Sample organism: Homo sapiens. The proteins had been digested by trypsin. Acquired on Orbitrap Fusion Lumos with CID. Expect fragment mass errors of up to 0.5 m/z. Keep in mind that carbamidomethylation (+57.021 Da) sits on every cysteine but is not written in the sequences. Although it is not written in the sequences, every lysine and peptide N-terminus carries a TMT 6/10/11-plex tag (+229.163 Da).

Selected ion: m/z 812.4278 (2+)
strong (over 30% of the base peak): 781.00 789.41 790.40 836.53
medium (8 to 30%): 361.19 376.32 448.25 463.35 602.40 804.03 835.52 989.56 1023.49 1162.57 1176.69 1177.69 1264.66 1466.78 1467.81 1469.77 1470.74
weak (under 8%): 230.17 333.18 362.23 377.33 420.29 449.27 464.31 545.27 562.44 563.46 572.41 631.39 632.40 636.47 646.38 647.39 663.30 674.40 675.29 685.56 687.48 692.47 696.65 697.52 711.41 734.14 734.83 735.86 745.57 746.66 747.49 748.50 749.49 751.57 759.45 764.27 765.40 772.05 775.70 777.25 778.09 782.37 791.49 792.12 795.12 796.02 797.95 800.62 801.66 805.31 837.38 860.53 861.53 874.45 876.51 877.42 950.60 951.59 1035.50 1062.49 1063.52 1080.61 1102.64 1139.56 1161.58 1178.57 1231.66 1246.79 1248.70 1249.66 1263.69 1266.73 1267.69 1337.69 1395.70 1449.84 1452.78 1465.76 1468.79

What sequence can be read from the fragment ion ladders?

The 2+ precursor at m/z 812.4278 corresponds to a neutral mass of 1622.841 Da.

For the y series, read from the C-terminus and start from water plus a proton (19.018):
y1 376.32: +357.30 = K(+229.16)
y2 463.35: +87.03 = S
y3 562.44: +99.09 = V
y4 748.50: +186.06 = W
y5 835.52: +87.02 = S
y6 950.60: +115.08 = D
y8 1176.69: +226.09 = possibly E + P, or L/I + L/I
y9 1263.69: +87.00 = S
Intact peptide (MH+) less the final y ion: 360.16 = M with the terminal +229.16

b ions read from the N-terminal end; the starting point is a proton (1.007):
b1 361.19: +360.18 = M with the terminal +229.16
b2 448.25: +87.06 = S
b3 545.27: +97.02 = P
b4 674.40: +129.13 = E
b5 789.41: +115.01 = D
b6 876.51: +87.10 = S
b7 1062.49: +185.98 = W
b8 1161.58: +99.09 = V
The gap from the last b ion to the whole peptide (MH+, less water) is 444.26, which corresponds to possibly K(+229.16) + S

The spectrum matches MSPEDSWVSK, whose calculated mass is 1622.838 Da.

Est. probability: 0.99
Peak annotations: 789.41 -> b5, 835.52 -> y5, 463.35 -> y2, 448.25 -> b2, 361.19 -> b1, 376.32 -> y1, 1176.69 -> y8, 562.44 -> y3, 1263.69 -> y9, 950.60 -> y6, 464.31 -> y2 13C, 333.18 -> a1, 1161.58 -> b8, 674.40 -> b4, 632.40 -> y9(2+), 748.50 -> y4, 449.27 -> b2 13C, 563.46 -> y3 13C, 1062.49 -> b7, 420.29 -> a2, 545.27 -> b3, 876.51 -> b6, 362.23 -> b1 13C, 377.33 -> y1 13C